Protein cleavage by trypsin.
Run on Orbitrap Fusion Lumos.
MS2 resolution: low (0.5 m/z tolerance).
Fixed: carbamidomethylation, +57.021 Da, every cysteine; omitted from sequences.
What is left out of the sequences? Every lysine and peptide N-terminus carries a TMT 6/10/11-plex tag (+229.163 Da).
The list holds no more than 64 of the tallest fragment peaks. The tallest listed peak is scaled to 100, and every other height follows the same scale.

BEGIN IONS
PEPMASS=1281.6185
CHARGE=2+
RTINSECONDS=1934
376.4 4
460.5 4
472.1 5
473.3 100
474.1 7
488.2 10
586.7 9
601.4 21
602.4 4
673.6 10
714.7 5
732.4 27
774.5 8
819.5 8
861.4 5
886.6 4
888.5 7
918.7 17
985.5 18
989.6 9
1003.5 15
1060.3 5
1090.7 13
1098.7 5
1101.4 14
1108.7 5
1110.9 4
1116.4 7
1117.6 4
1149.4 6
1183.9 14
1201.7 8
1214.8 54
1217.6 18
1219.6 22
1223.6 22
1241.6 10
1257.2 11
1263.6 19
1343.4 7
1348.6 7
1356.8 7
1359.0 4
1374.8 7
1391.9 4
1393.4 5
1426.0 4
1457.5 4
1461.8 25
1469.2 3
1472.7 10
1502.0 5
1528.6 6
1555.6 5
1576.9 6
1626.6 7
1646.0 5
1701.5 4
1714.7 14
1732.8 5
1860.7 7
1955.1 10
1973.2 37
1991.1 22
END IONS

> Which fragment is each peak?
376.4 is y1, 473.3 is y2, 673.6 is y4, 774.5 is y5, 861.4 is y6, 918.7 is y7, 989.6 is y8, 1090.7 is y9, 1219.6 is y10, 1348.6 is y11, 1461.8 is y12, 1576.9 is y13, 488.2 is b2, 601.4 is b3, 732.4 is b4, 819.5 is b5, 1101.4 is b7, 1214.8 is b8, 1343.4 is b9, 1472.7 is b10, 1201.7 is y10-H2O, 1646.0 is y14-H3PO4, 1732.8 is y15-H3PO4, 888.5 is b6-H3PO4, 1003.5 is b7-H3PO4, 1116.4 is b8-H3PO4, 1374.8 is b10-H3PO4, 1555.6 is b11-H2O, 1626.6 is b12-H2O, 602.4 is b3 13C, 1117.6 is b8-H3PO4 13C

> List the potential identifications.
1) EELMSS(ph)DLEETAGSTSIPK, 85%
2) EELMS(ph)SDLEETAGSTSIPK, 10%

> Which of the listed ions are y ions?
y1, y2, y4, y5, y6, y7, y8, y9, y10, y11, y12 and y13.